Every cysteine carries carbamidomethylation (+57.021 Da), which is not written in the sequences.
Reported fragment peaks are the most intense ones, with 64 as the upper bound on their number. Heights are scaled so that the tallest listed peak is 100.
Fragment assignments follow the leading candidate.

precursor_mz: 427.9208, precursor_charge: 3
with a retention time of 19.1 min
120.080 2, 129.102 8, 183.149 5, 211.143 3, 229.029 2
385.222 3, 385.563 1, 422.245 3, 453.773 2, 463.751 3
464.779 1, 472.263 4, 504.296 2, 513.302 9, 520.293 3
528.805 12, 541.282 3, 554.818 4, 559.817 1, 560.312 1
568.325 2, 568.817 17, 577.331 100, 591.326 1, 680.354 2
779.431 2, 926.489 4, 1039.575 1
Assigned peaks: {"y4+": 541.28, "y7++ +FVR": 472.26, "y8++ +L": 528.81, "y9++ +P": 577.33, "y9+++": 385.22, "y5-NH3+": 680.35, "y6-NH3+": 779.43, "y7-NH3+": 926.49, "y7-NH3++": 463.75, "y8-NH3+": 1039.58, "y8-NH3++": 520.29, "y9-H2O++": 568.33, "y9-NH3++": 568.82, "parent-NH3+++": 422.25, "int(PL-CO)": 183.15, "int(PL)": 211.14, "immonium F": 120.08}
Possible identities:
#1 KPLFVRHRTQ: highly likely, 90%
Modifications: none
Chemical formula: C58H96N20O13
Monoisotopic mass: 1280.7466 Da
Precursor error: -4.7 ppm
Bond coverage: 4 of 9
Observed mass: 1280.741 Da
Residues whose order the peaks leave open: F4-R6, H7-Q10

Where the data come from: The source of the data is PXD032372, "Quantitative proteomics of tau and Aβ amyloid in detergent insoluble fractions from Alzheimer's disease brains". Source organism: Homo sapiens. Recorded for this sample: material: frontal cortex; clinical group: Alzheimer's disease. Protease: Lys-N. Fragmentation: HCD; instrument: Orbitrap Eclipse.